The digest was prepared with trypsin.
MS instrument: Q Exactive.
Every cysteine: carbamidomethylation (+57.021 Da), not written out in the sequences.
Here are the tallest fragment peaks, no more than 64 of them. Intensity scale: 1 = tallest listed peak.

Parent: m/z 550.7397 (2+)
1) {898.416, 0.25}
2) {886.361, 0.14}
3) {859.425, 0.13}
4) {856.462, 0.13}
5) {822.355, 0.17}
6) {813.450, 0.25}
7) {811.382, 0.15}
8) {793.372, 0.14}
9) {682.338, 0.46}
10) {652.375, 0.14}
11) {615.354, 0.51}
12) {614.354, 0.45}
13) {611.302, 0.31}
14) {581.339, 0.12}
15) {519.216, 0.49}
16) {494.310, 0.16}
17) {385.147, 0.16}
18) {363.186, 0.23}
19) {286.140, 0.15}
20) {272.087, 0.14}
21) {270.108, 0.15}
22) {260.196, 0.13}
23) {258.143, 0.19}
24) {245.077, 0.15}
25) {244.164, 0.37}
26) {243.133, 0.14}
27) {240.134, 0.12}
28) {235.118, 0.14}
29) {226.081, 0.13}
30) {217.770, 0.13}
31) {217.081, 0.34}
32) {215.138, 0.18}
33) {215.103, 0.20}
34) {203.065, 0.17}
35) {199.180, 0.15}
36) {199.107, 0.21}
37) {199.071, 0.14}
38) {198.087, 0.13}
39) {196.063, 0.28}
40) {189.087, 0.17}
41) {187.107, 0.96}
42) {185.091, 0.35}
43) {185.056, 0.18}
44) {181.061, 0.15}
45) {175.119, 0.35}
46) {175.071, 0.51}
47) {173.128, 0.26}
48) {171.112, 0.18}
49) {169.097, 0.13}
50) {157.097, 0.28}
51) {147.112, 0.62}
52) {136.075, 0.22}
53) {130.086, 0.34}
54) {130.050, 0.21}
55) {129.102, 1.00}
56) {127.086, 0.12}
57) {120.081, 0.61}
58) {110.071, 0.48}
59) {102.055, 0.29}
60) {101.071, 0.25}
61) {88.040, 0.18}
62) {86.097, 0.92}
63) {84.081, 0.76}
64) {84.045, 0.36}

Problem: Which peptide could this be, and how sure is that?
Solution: {"DSSEATFSEK": 0.99}

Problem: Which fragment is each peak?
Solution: {"129.102": "y1-H2O", "84.081": "K-NH3 immonium", "147.112": "y1", "120.081": "F immonium", "175.071": "a2", "682.338": "y6", "84.045": "E-H2O immonium", "130.086": "y1-NH3", "611.302": "y5", "102.055": "E immonium", "898.416": "y8", "363.186": "y3", "258.143": "y2-H2O", "88.040": "a1", "185.056": "b2-H2O", "203.065": "b2", "811.382": "y7", "793.372": "y7-H2O", "272.087": "b3-H2O"}